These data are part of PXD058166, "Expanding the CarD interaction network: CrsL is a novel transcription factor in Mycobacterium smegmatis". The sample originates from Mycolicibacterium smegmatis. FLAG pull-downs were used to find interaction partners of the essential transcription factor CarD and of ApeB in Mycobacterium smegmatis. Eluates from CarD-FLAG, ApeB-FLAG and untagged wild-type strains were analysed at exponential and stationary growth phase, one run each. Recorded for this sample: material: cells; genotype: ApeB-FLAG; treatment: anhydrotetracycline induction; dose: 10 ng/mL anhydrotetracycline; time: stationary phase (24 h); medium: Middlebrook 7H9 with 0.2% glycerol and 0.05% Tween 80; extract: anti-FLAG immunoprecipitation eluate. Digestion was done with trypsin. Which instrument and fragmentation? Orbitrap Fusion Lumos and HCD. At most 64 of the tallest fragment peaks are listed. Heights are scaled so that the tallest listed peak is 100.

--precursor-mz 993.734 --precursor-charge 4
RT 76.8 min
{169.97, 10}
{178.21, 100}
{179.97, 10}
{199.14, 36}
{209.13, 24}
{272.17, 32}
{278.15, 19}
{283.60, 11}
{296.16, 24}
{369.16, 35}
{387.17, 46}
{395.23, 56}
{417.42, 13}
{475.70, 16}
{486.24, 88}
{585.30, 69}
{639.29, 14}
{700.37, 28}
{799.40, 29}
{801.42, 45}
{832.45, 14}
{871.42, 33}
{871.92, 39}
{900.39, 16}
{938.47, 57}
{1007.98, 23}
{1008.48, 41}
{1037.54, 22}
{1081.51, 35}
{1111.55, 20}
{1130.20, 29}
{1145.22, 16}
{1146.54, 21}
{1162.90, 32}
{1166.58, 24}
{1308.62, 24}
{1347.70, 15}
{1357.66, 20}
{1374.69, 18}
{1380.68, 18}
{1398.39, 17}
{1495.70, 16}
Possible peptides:
- (+26.02)-VTC(+57.02)VVVDISKDDPEVQFSWFVDDVEVHTAQTQPR 40%
Precursor neutral mass: 3970.907 Da
Marked peaks: 272.17 is y2 | 700.37 is y6 | 801.42 is y7 | 938.47 is y8 | 1037.54 is y9 | 1166.58 is y10 | 1380.68 is y12 | 1495.70 is y13 | 871.42 is y15^2+ | 1007.98 is y17^2+ | 1081.51 is y18^2+ | 1162.90 is y30^3+ | 387.17 is b3 | 486.24 is b4 | 585.30 is b5 | 799.40 is b7 | 1357.66 is b12 | 209.13 is b2-H2O | 369.16 is b3-H2O | 199.14 is a2 | 871.92 is y15^2+ M+1 | 1008.48 is y17^2+ M+1